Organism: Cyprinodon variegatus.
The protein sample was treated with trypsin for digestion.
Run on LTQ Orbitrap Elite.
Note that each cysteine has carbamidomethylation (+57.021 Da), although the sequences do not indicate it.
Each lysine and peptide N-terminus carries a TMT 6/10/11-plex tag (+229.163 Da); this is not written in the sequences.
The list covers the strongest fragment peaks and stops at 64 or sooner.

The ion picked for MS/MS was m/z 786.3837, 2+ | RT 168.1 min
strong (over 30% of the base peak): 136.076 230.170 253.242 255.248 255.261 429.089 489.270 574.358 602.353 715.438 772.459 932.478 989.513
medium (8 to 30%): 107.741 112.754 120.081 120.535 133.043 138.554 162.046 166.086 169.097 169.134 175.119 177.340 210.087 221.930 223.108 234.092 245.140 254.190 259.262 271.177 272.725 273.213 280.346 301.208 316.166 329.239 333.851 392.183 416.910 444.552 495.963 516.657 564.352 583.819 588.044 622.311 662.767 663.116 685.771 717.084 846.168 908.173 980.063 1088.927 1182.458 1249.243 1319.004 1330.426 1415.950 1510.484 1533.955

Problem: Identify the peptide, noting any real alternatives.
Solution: VCLLGCGVCTGF - firm

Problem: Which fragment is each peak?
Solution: 166.086 -> y1+ | 223.108 -> y2+ | 329.239 -> b1+ | 489.270 -> b2+ | 602.353 -> b3+ | 715.438 -> b4+ | 772.459 -> b5+ | 989.513 -> b7+ | 574.358 -> a3+ | 120.081 -> immonium F | 133.043 -> immonium C(cam) | 230.170 -> cleaved tag

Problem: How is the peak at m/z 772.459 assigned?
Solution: The ion at m/z 772.459 is b5+, corresponding to the first 5 residues (VCLLG), charge 1+.

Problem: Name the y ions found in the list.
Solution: y1 and y2.

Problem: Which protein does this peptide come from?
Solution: Alcohol dehydrogenase 1 (A0A3Q2D7Y6), residues 171 to 182 (not unique: other genes encoding it, 1).

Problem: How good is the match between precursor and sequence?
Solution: Theory gives m/z 786.3827; the error is then +1.2 ppm.